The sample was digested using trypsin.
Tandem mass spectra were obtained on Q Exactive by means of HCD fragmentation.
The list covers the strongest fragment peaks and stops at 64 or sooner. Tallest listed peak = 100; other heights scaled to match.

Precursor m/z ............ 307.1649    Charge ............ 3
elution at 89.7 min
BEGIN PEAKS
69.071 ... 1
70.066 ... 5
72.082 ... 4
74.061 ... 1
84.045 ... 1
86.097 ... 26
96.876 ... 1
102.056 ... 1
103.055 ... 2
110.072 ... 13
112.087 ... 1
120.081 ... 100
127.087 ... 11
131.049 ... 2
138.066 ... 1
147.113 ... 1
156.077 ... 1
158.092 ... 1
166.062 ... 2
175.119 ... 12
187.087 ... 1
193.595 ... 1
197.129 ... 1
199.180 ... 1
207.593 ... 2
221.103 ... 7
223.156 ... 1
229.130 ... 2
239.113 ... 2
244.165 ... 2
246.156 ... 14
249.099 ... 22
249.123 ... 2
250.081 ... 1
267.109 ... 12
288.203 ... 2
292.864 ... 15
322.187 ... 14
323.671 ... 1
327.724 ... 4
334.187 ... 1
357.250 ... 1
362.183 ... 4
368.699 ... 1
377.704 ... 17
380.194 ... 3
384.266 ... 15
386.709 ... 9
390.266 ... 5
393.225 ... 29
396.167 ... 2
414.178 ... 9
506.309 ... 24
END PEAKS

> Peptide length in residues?
A total of 7 residues.

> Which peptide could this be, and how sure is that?
FEHIFAR
Confidence in the match: 99%

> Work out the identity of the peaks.
120.081 imm. F, 393.225 y3, 86.097 imm. L/I, 506.309 y4, 249.099 int. EH-H2O, 377.704 y6-H2O++, 322.187 y5++, 246.156 y2, 110.072 imm. H, 175.119 y1, 267.109 int. EH, 414.178 b3, 386.709 y6++, 362.183 int. EHI-H2O, 380.194 int. EHI, 229.130 y2-NH3, 239.113 int. EH-CO, 396.167 b3-H2O, 207.593 b3++, 249.123 a2, 112.087 imm. R-NH3, 158.092 y1-NH3, 102.056 imm. E, 84.045 imm. E-H2O

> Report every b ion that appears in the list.
b3.

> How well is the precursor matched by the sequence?
The deviation from the calculated m/z of 307.1643 is +1.8 ppm.

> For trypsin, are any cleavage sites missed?
Count: 0.